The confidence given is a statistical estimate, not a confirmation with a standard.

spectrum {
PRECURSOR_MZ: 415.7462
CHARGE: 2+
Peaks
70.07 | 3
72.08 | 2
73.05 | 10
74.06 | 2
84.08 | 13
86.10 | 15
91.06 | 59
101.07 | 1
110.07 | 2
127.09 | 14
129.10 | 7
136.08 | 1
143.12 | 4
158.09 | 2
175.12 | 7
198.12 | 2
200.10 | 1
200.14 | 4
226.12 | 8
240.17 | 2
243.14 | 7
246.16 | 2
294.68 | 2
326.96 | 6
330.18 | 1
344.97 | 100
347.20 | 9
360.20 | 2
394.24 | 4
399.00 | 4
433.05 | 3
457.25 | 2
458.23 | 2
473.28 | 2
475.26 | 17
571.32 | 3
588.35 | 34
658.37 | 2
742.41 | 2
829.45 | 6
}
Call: AK(carb)LQTAR
Match confidence: moderate
Close rivals: (carb)-AKLQTAR (very low)
Same sequence; the site is what is uncertain.
Identified fragments (top candidate):
y1: 175.12
y2: 246.16
y3: 347.20
y4: 475.26
y5: 588.35
y5++: 294.68
b2: 243.14
y1-NH3: 158.09
y4-H2O: 457.25
y4-NH3: 458.23
y5-NH3: 571.32
y6-NH3: 742.41
b2-NH3: 226.12
imm(T): 74.06
imm(L/I): 86.10
imm(Q): 101.07

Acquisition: The sample was prepared from Pseudomonas aeruginosa BWHPSA046. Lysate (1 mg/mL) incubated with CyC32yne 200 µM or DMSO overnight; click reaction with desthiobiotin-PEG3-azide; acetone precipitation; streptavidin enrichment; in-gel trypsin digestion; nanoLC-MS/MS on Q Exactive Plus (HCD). Conditions of this sample: strain: PAO1; material: total cell lysate; extract: streptavidin enrichment of desthiobiotin-clicked proteins. Protein digestion was performed with trypsin. MS instrument: Q Exactive Plus. The software merged each recognised isotope cluster into one peak at charge 1.